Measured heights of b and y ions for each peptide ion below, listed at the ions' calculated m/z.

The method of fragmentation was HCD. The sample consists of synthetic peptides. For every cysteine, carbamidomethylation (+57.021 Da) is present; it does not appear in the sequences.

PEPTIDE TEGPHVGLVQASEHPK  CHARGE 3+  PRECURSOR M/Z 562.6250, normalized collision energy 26
```text
m/z = 147.113; height = 4; annotation = y1
m/z = 231.098; height = 41; annotation = b2
m/z = 244.166; height = 32; annotation = y2
m/z = 261.619; height = 1; annotation = b5++
m/z = 288.119; height = 5; annotation = b3
m/z = 299.153; height = 5; annotation = y5++
m/z = 311.153; height = 1; annotation = b6++
m/z = 334.672; height = 12; annotation = y6++
m/z = 339.664; height = 2; annotation = b7++
m/z = 381.224; height = 10; annotation = y3
m/z = 396.206; height = 16; annotation = b8++
m/z = 398.701; height = 26; annotation = y7++
m/z = 445.740; height = 21; annotation = b9++
m/z = 448.235; height = 15; annotation = y8++
m/z = 509.769; height = 31; annotation = b10++
m/z = 510.267; height = 28; annotation = y4
m/z = 522.231; height = 3; annotation = b5
m/z = 545.288; height = 10; annotation = b11++
m/z = 582.822; height = 2; annotation = y11++
m/z = 588.804; height = 2; annotation = b12++
m/z = 597.299; height = 57; annotation = y5
m/z = 621.299; height = 8; annotation = b6
m/z = 651.352; height = 7; annotation = y12++
m/z = 653.325; height = 1; annotation = b13++
m/z = 668.336; height = 100; annotation = y6
m/z = 678.321; height = 6; annotation = b7
m/z = 699.878; height = 5; annotation = y13++
m/z = 721.855; height = 11; annotation = b14++
m/z = 728.389; height = 53; annotation = y14++
m/z = 770.381; height = 1; annotation = b15++
m/z = 791.405; height = 67; annotation = b8
m/z = 792.910; height = 5; annotation = y15++
m/z = 796.395; height = 47; annotation = y7
m/z = 890.473; height = 49; annotation = b9
m/z = 895.463; height = 3; annotation = y8
m/z = 1018.532; height = 5; annotation = b10
m/z = 1065.569; height = 3; annotation = y10
m/z = 1089.569; height = 1; annotation = b11
m/z = 1164.637; height = 1; annotation = y11
m/z = 1305.643; height = 1; annotation = b13
```

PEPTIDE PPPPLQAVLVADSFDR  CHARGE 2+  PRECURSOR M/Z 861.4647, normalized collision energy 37
```text
m/z = 175.119; height = 82; annotation = y1
m/z = 195.113; height = 50; annotation = b2
m/z = 524.246; height = 78; annotation = y4
m/z = 710.310; height = 15; annotation = y6
m/z = 764.412; height = 100; annotation = y14++
m/z = 809.379; height = 22; annotation = y7
m/z = 812.938; height = 12; annotation = y15++
m/z = 922.463; height = 43; annotation = y8
m/z = 1021.531; height = 30; annotation = y9
m/z = 1092.568; height = 29; annotation = y10
m/z = 1220.627; height = 16; annotation = y11
m/z = 1430.764; height = 47; annotation = y13
m/z = 1527.817; height = 29; annotation = y14
```

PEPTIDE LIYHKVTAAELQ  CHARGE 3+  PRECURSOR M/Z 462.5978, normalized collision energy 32
```text
m/z = 147.076; height = 100; annotation = y1
m/z = 227.175; height = 28; annotation = b2
m/z = 260.160; height = 8; annotation = y2
m/z = 390.239; height = 2; annotation = b3
m/z = 428.258; height = 2; annotation = b7++
m/z = 463.777; height = 8; annotation = b8++
m/z = 498.777; height = 1; annotation = y9++
m/z = 499.295; height = 16; annotation = b9++
m/z = 527.298; height = 11; annotation = b4
m/z = 563.816; height = 11; annotation = b10++
m/z = 620.358; height = 1; annotation = b11++
m/z = 655.393; height = 9; annotation = b5
m/z = 754.461; height = 9; annotation = b6
m/z = 855.509; height = 5; annotation = b7
m/z = 926.546; height = 5; annotation = b8
m/z = 996.547; height = 1; annotation = y9
m/z = 997.583; height = 8; annotation = b9
m/z = 1126.625; height = 9; annotation = b10
```

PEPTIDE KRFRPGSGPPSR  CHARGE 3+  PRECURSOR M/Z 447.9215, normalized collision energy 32
```text
m/z = 175.119; height = 54; annotation = y1
m/z = 228.632; height = 15; annotation = y4++
m/z = 294.690; height = 21; annotation = b4++
m/z = 359.204; height = 42; annotation = y3
m/z = 443.754; height = 100; annotation = b8++
m/z = 456.257; height = 37; annotation = y4
m/z = 492.280; height = 15; annotation = b9++
m/z = 513.278; height = 28; annotation = y5
m/z = 529.281; height = 49; annotation = y10++
m/z = 584.323; height = 50; annotation = b11++
m/z = 657.331; height = 16; annotation = y7
m/z = 754.384; height = 20; annotation = y8
```

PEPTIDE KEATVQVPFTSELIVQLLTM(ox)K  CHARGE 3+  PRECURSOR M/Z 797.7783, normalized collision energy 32
```text
m/z = 147.113; height = 10; annotation = y1
m/z = 294.148; height = 22; annotation = y2
m/z = 329.182; height = 10; annotation = b3
m/z = 378.716; height = 4; annotation = b7++
m/z = 395.196; height = 88; annotation = y3
m/z = 424.749; height = 3; annotation = y7++
m/z = 427.243; height = 8; annotation = b8++
m/z = 430.230; height = 4; annotation = b4
m/z = 481.291; height = 2; annotation = y8++
m/z = 508.280; height = 40; annotation = y4
m/z = 529.298; height = 12; annotation = b5
m/z = 551.301; height = 9; annotation = b10++
m/z = 594.817; height = 6; annotation = b11++
m/z = 621.364; height = 39; annotation = y5
m/z = 657.357; height = 31; annotation = b6
m/z = 659.338; height = 29; annotation = b12++
m/z = 715.880; height = 26; annotation = b13++
m/z = 749.423; height = 37; annotation = y6
m/z = 756.425; height = 100; annotation = b7
m/z = 772.422; height = 11; annotation = b14++
m/z = 818.455; height = 6; annotation = y14++
m/z = 821.956; height = 5; annotation = b15++
m/z = 848.491; height = 73; annotation = y7
m/z = 942.527; height = 6; annotation = b17++
m/z = 961.575; height = 44; annotation = y8
m/z = 1000.546; height = 14; annotation = b9
m/z = 1074.659; height = 19; annotation = y9
m/z = 1101.594; height = 7; annotation = b10
m/z = 1188.626; height = 5; annotation = b11
m/z = 1203.702; height = 5; annotation = y10
m/z = 1290.734; height = 8; annotation = y11
m/z = 1317.668; height = 18; annotation = b12
m/z = 1391.781; height = 6; annotation = y12
m/z = 1430.753; height = 13; annotation = b13
m/z = 1543.837; height = 6; annotation = b14
m/z = 1642.905; height = 4; annotation = b15
```

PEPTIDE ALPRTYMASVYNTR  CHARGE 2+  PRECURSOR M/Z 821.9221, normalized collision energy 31
```text
m/z = 175.119; height = 55; annotation = y1
m/z = 185.128; height = 15; annotation = b2
m/z = 276.167; height = 7; annotation = y2
m/z = 390.210; height = 10; annotation = y3
m/z = 438.282; height = 29; annotation = b4
m/z = 553.273; height = 13; annotation = y4
m/z = 652.341; height = 12; annotation = y5
m/z = 702.393; height = 6; annotation = b6
m/z = 729.862; height = 100; annotation = y12++
m/z = 734.866; height = 13; annotation = b13++
m/z = 739.373; height = 24; annotation = y6
m/z = 810.410; height = 40; annotation = y7
m/z = 833.434; height = 13; annotation = b7
m/z = 904.471; height = 13; annotation = b8
m/z = 941.451; height = 36; annotation = y8
m/z = 991.503; height = 23; annotation = b9
m/z = 1090.571; height = 46; annotation = b10
m/z = 1104.514; height = 27; annotation = y9
m/z = 1205.562; height = 65; annotation = y10
m/z = 1253.635; height = 27; annotation = b11
m/z = 1367.678; height = 22; annotation = b12
m/z = 1468.725; height = 15; annotation = b13
```